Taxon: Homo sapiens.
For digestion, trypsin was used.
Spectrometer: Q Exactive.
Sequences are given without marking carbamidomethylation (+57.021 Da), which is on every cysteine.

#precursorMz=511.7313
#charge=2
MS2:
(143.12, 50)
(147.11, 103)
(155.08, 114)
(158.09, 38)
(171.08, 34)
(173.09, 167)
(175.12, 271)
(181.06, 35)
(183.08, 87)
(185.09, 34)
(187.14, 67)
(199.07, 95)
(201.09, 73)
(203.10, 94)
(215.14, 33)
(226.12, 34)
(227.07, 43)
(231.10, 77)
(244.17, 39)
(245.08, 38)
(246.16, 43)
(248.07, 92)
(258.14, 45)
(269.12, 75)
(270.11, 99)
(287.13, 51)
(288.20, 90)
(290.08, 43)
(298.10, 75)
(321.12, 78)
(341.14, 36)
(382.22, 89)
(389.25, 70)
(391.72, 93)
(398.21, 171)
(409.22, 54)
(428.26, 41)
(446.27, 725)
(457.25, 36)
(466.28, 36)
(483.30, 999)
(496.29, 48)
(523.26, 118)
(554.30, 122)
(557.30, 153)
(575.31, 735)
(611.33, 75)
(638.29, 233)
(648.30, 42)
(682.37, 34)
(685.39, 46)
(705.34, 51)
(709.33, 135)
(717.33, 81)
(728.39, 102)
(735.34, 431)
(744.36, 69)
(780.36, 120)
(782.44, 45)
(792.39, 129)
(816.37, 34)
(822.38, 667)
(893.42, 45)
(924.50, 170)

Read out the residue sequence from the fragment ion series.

For precursor m/z 511.7313 and charge 2+: neutral mass 1021.448 Da.

y-ion ladder, read starting at the C-terminus, from H2O plus a proton (19.018):
y1 175.12: +156.10 = R
y2 288.20: +113.08 = L/I
y3 389.25: +101.05 = T
y4 446.27: +57.02 = G
y5 575.31: +129.04 = E
y6 735.34: +160.03 = C(+57.02)
y7 822.38: +87.04 = S
y8 893.42: +71.04 = A
From the last y ion up to MH+: 129.04 = E

So the match is EASCEGTLR, and its mass works out to 1021.450 Da. Note that the steps do not separate L from I.

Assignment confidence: 0.99
Peak annotations:
575.31	y(5)
446.27	y(4)
822.38	y(7)
735.34	y(6)
175.12	y(1)
173.09	a(2)
557.30	y(5)-H2O
270.11	b(3)-H2O
248.07	int(SC)
288.20	y(2)
183.08	b(2)-H2O
717.33	y(6)-H2O
201.09	b(2)
389.25	y(3)
187.14	int(TL-CO)
893.42	y(8)
290.08	int(CE)
428.26	y(4)-H2O
158.09	y(1)-NH3
215.14	int(TL)